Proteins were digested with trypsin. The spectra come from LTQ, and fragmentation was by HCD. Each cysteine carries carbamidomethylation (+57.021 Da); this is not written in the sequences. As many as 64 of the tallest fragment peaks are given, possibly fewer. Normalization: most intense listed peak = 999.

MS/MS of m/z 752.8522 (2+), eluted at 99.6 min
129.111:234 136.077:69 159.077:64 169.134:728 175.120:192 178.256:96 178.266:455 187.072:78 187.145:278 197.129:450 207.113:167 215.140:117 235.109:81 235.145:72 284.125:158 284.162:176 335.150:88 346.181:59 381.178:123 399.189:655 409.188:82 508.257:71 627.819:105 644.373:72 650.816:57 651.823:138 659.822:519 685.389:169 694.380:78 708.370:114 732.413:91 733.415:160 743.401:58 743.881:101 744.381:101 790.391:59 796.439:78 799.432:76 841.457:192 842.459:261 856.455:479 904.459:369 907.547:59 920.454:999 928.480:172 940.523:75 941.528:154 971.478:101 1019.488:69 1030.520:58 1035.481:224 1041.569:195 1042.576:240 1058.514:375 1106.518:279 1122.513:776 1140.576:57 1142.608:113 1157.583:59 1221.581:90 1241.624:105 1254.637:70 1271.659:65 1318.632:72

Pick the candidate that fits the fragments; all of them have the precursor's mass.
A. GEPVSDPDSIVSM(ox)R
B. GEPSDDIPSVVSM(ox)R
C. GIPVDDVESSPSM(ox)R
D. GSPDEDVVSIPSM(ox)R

Selected: A, GEPVSDPDSIVSM(ox)R. The matched b and y ions number 12 for A, 8 for B, 2 for C and 2 for D.

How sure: confident
Identified fragments: a2 (159.077); y1 (175.120); b2 (187.072); b3 (284.125); internal PVS (284.162); internal PVSD (399.189); y3 (409.188); y4 (508.257); y12-CH4SO++ (627.819); y6-CH4SO (644.373); y12-H2O++ (650.816); y12++ (659.822); y6 (708.370); y8-CH4SO (856.455); y8 (920.454); y9-CH4SO (971.478); y9 (1035.481); y10-CH4SO (1058.514); y10 (1122.513); y11-CH4SO (1157.583); y11 (1221.581); y12-CH4SO (1254.637); y12 (1318.632)